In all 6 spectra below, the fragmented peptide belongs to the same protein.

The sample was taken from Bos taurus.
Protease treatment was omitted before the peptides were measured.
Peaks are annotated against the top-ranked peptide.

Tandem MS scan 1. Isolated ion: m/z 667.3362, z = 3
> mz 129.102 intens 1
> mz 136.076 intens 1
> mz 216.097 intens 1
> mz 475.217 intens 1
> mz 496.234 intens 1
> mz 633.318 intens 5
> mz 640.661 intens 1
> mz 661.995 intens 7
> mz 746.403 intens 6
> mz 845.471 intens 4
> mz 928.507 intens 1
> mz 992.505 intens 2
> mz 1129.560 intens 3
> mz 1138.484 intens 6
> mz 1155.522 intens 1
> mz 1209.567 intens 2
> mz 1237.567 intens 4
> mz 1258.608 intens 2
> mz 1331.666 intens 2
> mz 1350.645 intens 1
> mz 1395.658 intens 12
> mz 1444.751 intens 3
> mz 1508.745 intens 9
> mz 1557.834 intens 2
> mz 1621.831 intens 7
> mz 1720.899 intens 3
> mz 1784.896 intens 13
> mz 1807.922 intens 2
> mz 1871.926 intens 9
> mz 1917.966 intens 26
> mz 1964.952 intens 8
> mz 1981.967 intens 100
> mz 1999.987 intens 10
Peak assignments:
m/z 633.318: y5
m/z 746.403: y6 +I
m/z 845.471: y7 +V
m/z 992.505: y8 +M[+15.9949]
m/z 1129.560: y9 +H
m/z 1258.608: y10 +E
m/z 1395.658: y11 +H
m/z 1508.745: y12 +I
m/z 1621.831: y13 +L
m/z 1784.896: y14 +Y
m/z 1871.926: y15 +S
m/z 216.097: b2 +QS
m/z 1155.522: b9
m/z 928.507: y8-CH4SO
m/z 1331.666: y11-CH4SO
m/z 1444.751: y12-CH4SO
m/z 1557.834: y13-CH4SO
m/z 1720.899: y14-CH4SO
m/z 1807.922: y15-CH4SO
m/z 475.217: b4-NH3
m/z 496.234: b8-NH3²⁺
m/z 1237.567: b10-NH3
m/z 1350.645: b11-NH3
m/z 1999.987: precursor
m/z 136.076: immonium Y
Candidate peptides:
- QSYLIHEHM[+15.9949]VITDRIE 99%

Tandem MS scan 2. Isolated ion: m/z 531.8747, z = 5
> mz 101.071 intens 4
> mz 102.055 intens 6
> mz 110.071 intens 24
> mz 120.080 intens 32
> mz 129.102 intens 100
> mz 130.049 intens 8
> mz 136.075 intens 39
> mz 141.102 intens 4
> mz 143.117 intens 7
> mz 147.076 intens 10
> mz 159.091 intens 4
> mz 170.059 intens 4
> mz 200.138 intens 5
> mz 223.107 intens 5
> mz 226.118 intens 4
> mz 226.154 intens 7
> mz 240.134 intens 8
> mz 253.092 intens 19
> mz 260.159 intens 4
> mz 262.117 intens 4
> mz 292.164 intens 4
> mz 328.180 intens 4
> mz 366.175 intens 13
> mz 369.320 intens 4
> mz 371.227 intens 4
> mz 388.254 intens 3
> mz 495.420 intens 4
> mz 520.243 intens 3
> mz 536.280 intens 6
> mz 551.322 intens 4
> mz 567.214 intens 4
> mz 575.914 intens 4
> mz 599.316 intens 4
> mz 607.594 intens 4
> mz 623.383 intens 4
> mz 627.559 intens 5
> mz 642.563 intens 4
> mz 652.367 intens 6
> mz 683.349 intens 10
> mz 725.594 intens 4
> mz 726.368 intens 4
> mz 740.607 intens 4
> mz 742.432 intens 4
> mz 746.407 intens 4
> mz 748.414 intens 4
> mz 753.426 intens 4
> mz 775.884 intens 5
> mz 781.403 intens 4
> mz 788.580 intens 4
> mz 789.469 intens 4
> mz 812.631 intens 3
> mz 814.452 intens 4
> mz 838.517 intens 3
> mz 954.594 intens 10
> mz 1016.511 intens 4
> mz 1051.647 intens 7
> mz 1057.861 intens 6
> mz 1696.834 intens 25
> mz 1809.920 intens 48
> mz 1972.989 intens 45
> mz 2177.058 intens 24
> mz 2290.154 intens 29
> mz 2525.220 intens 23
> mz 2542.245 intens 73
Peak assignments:
m/z 147.076: y1 +Q
m/z 260.159: y2 +L
m/z 388.254: y3 +K
m/z 551.322: y4 +Y
m/z 652.367: y5 +T
m/z 781.403: y6 +E
m/z 1696.834: y13
m/z 1809.920: y14 +I
m/z 1972.989: y15 +Y
m/z 2177.058: y17 +GF
m/z 726.368: y17³⁺
m/z 2290.154: y18 +L
m/z 2542.245: y20 +DH
m/z 366.175: b3 +IDH
m/z 240.134: b4²⁺ +L
m/z 536.280: b5 +G
m/z 683.349: b6 +F
m/z 130.049: y1-NH3
m/z 371.227: y3-NH3
m/z 2525.220: y20-NH3
m/z 253.092: int. DH
m/z 292.164: int. YK
m/z 101.071: immonium Q
m/z 102.055: immonium E
m/z 110.071: immonium H
m/z 120.080: immonium F
m/z 136.075: immonium Y
Candidate peptides:
- IDHLGFYIYRLCHDKETYKLQ 99%

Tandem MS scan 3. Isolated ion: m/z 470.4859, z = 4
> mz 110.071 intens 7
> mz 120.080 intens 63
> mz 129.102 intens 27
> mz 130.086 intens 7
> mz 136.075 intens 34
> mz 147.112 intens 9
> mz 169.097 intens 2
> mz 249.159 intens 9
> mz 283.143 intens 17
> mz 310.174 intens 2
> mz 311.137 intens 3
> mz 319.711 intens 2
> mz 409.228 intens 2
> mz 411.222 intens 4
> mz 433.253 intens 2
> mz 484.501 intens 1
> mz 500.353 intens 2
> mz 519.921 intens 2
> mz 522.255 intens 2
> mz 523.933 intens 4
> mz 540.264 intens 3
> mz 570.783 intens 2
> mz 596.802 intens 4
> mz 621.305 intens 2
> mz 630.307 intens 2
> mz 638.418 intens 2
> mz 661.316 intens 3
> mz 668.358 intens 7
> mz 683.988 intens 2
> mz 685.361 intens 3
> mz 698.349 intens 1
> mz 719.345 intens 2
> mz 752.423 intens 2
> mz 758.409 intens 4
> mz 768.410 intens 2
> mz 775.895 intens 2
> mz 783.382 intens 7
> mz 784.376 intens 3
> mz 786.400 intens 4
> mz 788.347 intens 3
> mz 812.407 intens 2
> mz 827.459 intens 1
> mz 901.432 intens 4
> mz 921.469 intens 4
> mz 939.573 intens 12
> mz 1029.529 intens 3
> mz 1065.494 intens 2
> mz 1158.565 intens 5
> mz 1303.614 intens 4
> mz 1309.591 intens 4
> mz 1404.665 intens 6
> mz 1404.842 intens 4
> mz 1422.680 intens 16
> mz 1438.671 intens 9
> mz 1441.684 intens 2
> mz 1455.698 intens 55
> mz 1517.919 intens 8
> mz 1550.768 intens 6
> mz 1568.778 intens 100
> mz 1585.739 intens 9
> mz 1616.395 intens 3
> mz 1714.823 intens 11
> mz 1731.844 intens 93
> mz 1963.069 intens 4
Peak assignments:
m/z 147.112: y1 +K
m/z 310.174: y2 +Y
m/z 411.222: y3 +T
m/z 540.264: y4 +E
m/z 668.358: y5 +K
m/z 783.382: y6 +D
m/z 1455.698: y11
m/z 1568.778: y12 +I
m/z 1731.844: y13 +Y
m/z 311.137: b2 +FY
m/z 129.102: y1-H2O
m/z 130.086: y1-NH3
m/z 522.255: y4-H2O
m/z 1438.671: y11-NH3
m/z 719.345: y11-H2O²⁺
m/z 1550.768: y12-H2O
m/z 775.895: y12-H2O²⁺
m/z 283.143: a2
m/z 433.253: int. IYR
m/z 110.071: immonium H
m/z 120.080: immonium F
m/z 136.075: immonium Y
Candidate peptides:
- FYIYRLCHDKETYK 99%

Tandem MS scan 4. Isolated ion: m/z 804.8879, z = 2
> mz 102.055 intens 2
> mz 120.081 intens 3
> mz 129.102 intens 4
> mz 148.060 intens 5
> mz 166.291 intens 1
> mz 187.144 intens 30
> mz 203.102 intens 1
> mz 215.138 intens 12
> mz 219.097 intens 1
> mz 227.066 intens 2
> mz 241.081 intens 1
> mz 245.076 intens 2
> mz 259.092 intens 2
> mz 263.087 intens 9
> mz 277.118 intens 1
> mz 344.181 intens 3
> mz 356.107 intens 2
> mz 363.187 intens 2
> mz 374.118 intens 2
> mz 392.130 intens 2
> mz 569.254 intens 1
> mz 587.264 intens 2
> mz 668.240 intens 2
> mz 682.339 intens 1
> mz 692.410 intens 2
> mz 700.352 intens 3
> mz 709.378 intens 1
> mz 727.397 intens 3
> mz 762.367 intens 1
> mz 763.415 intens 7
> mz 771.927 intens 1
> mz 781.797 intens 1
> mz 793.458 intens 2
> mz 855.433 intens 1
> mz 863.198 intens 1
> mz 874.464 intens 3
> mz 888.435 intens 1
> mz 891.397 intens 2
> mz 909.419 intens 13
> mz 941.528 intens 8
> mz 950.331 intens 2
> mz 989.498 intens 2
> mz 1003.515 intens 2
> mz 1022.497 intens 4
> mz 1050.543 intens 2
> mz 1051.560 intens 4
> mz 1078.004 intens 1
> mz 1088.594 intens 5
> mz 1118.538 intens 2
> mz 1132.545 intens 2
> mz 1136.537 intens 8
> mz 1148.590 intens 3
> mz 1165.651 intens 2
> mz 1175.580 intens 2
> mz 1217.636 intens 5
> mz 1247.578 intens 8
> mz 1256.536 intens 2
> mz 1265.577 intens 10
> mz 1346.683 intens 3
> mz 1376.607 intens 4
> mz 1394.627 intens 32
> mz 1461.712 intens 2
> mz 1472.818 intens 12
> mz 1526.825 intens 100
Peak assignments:
m/z 148.060: y1 +E
m/z 263.087: y2 +D
m/z 392.130: y3 +E
m/z 668.240: y5 +FE
m/z 909.419: y7 +KI
m/z 1022.497: y8 +I
m/z 1136.537: y9 +N
m/z 1265.577: y10 +E
m/z 1394.627: y11 +E
m/z 215.138: b2 +TI
m/z 344.181: b3 +E
m/z 587.264: b5 +EN
m/z 700.352: b6 +I
m/z 941.528: b8 +KI
m/z 1088.594: b9 +F
m/z 1217.636: b10 +E
m/z 1346.683: b11 +E
m/z 1461.712: b12 +D
m/z 245.076: y2-H2O
m/z 374.118: y3-H2O
m/z 1118.538: y9-H2O
m/z 1247.578: y10-H2O
m/z 1376.607: y11-H2O
m/z 569.254: b5-H2O
m/z 682.339: b6-H2O
m/z 187.144: a2
m/z 241.081: int. EE-H2O
m/z 259.092: int. EE
m/z 277.118: int. FE
m/z 102.055: immonium E
m/z 120.081: immonium F
Candidate peptides:
- TIEENIKIFEEDE 99%

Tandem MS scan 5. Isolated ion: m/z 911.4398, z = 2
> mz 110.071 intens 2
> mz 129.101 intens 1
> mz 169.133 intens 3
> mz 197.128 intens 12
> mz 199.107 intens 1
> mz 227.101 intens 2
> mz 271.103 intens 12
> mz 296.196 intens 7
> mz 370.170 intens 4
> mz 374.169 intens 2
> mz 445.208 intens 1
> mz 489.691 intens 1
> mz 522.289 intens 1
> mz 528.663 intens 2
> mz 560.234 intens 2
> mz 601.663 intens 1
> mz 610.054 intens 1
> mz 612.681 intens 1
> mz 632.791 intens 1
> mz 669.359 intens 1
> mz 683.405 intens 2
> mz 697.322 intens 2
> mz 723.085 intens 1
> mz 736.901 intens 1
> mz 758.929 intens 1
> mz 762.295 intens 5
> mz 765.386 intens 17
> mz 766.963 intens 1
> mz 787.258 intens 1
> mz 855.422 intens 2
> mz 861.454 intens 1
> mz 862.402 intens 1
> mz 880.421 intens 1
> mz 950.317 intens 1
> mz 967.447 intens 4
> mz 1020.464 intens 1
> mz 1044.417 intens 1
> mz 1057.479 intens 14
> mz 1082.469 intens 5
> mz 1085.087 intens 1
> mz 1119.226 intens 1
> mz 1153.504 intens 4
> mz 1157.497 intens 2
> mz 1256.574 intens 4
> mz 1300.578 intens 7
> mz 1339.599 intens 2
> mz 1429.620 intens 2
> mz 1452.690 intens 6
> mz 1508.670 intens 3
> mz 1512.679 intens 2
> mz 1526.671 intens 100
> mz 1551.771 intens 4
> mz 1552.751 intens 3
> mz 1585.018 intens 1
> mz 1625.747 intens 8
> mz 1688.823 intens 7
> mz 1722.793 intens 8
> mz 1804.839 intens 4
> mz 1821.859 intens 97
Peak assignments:
m/z 271.103: y2 +HD
m/z 370.170: y3 +V
m/z 765.386: y7
m/z 880.421: y8 +D
m/z 967.447: y9 +S
m/z 1082.469: y10 +D
m/z 1153.504: y11 +A
m/z 1300.578: y12 +F
m/z 1429.620: y13 +E
m/z 1526.671: y14 +P
m/z 1625.747: y15 +V
m/z 1722.793: y16 +P
m/z 197.128: b2 +VP
m/z 296.196: b3 +V
m/z 522.289: b5 +PE
m/z 669.359: b6 +F
m/z 855.422: b8 +AD
m/z 1057.479: b10 +SD
m/z 1452.690: b14
m/z 1551.771: b15 +V
m/z 1688.823: b16 +H
m/z 862.402: y8-H2O
m/z 1508.670: y14-H2O
m/z 169.133: a2
m/z 1821.859: precursor
m/z 199.107: int. PE-CO
m/z 227.101: int. PE
m/z 374.169: int. PEF
m/z 445.208: int. PEFA
m/z 560.234: int. PEFAD
m/z 110.071: immonium H
Candidate peptides:
- VPVPEFADSDPANIVHD 99%

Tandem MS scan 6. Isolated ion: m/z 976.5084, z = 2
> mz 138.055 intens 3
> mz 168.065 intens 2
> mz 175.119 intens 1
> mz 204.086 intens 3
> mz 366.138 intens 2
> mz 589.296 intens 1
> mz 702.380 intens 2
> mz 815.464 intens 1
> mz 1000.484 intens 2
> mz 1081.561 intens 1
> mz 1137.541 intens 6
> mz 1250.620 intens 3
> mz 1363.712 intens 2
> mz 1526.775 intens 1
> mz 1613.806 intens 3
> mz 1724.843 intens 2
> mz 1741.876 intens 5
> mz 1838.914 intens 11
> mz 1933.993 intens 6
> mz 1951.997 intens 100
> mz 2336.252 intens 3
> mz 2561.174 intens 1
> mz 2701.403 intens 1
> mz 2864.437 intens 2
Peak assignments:
m/z 175.119: y1 +R
m/z 1000.484: y8
m/z 1137.541: y9 +H
m/z 1250.620: y10 +I
m/z 1363.712: y11 +L
m/z 1526.775: y12 +Y
m/z 1613.806: y13 +S
m/z 1741.876: y14 +Q
m/z 1838.914: y15 +P
m/z 589.296: b5
m/z 702.380: b6 +L
m/z 815.464: b7 +I
m/z 1081.561: b9 +HE
m/z 1724.843: y14-NH3
m/z 1951.997: precursor
Candidate peptides:
- LPQSYLIHEHMVITDR 99%

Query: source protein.
Integral membrane protein 2B (ITM2B, Q3T0P7).

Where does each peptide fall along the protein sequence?
TIEENIKIFEEDE (114-126), VPVPEFADSDPANIVHD (132-148), LPQSYLIHEHMVITDR (193-208), QSYLIHEHMVITDRIE (195-210), IDHLGFYIYRLCHDKETYKLQ (212-232), FYIYRLCHDKETYK (217-230).

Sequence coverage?
26% (69 of 266 residues).